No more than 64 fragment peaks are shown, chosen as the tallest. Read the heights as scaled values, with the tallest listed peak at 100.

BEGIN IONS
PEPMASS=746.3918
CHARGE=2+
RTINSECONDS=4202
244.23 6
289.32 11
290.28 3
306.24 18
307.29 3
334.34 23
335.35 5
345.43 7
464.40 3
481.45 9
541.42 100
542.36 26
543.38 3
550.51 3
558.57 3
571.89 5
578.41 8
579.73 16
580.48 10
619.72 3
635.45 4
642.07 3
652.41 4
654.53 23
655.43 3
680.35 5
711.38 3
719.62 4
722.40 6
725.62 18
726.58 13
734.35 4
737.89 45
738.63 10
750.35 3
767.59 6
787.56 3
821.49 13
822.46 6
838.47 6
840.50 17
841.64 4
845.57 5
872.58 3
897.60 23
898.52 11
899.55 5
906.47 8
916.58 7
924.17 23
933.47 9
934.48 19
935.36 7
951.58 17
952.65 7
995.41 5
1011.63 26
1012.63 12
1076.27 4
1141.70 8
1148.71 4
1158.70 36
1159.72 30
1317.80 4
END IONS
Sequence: WFFNGDALPVAVR
How sure: 99%
Modified residues: none
Chemical formula: C72H102N18O17
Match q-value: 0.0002
Protein: Cell adhesion molecule CEACAM16 (Ceacam16, E9QA28)
Residues whose order the peaks leave open: W1-F2, P9-V10, A11-V12
Assignments: a2 306.24, b2 334.34, y3 345.43, b3 481.45, y5 541.42, y5 isotope 542.36, b4-NH3 578.41, b5-NH3 635.45, b5 652.41, y6 654.53, y6 isotope 655.43, y7 725.62, b6-NH3 750.35, b7-NH3 821.49, b7-NH3 isotope 822.46, b7 838.47, y8 840.50, y8 isotope 841.64, y9 897.60, y9 isotope 898.52, b8-H2O 933.47, b8-NH3 934.48, b8-NH3 isotope 935.36, b8 951.58, b8 isotope 952.65, y10 1011.63, y10 isotope 1012.63, y11-NH3 1141.70, y11 1158.70, y11 isotope 1159.72, b12 1317.80

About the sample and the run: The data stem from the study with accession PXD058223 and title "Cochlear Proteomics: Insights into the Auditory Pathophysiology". The sample under study is from Mus musculus. Recorded for this sample: strain: BALB/c; material: cochlea. Proteins were proteolysed with trypsin. MS instrument: LTQ Orbitrap Velos | fragmentation: CID. Fragment masses are of low resolution, good to about 0.5 m/z.